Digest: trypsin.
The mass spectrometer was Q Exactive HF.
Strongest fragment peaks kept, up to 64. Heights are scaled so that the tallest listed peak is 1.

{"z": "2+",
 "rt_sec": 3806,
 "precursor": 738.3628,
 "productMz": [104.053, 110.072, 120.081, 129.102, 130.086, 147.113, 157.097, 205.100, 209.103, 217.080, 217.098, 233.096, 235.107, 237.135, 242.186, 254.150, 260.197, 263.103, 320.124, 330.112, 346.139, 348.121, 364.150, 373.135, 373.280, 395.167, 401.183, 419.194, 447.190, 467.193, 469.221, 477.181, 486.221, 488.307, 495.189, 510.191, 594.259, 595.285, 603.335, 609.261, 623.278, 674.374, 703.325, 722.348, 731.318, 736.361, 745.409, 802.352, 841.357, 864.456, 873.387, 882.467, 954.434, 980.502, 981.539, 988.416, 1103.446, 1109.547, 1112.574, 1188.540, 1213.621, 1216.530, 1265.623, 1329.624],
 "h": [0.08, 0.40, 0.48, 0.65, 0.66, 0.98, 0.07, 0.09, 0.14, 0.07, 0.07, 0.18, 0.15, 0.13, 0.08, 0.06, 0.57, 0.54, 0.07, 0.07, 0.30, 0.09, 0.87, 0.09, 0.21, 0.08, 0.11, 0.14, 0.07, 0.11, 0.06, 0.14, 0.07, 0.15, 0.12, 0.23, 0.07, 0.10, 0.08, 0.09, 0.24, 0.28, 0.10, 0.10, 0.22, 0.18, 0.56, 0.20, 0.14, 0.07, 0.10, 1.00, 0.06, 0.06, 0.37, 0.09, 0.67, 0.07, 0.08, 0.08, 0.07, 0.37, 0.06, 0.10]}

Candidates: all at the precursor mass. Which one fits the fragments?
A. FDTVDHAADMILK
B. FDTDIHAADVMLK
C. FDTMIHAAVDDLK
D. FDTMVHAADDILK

D (FDTMVHAADDILK).

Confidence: 99%
Fragment matches:
m/z 147.11: y(1)
m/z 260.20: y(2)
m/z 373.28: y(3)
m/z 488.31: y(4)
m/z 603.34: y(5)
m/z 674.37: y(6)
m/z 745.41: y(7)
m/z 882.47: y(8)
m/z 981.54: y(9)
m/z 1112.57: y(10)
m/z 1213.62: y(11)
m/z 263.10: b(2)
m/z 364.15: b(3)
m/z 495.19: b(4)
m/z 594.26: b(5)
m/z 731.32: b(6)
m/z 802.35: b(7)
m/z 873.39: b(8)
m/z 988.42: b(9)
m/z 1103.45: b(10)
m/z 1216.53: b(11)
m/z 1329.62: b(12)
m/z 129.10: y(1)-H2O
m/z 130.09: y(1)-NH3
m/z 242.19: y(2)-H2O
m/z 864.46: y(8)-H2O
m/z 346.14: b(3)-H2O
m/z 477.18: b(4)-H2O
m/z 235.11: a(2)
m/z 467.19: a(4)
m/z 703.33: a(6)
m/z 1188.54: a(11)
m/z 205.10: int. TM-CO
m/z 209.10: int. HA
m/z 217.08: int. DT
m/z 233.10: int. TM
m/z 237.14: int. VH
m/z 330.11: int. DTM-H2O
m/z 348.12: int. DTM
m/z 373.14: int. AADD
m/z 395.17: int. HAAD
m/z 447.19: int. DTMV
m/z 469.22: int. TMVH
m/z 104.05: imm. M
m/z 110.07: imm. H
m/z 120.08: imm. F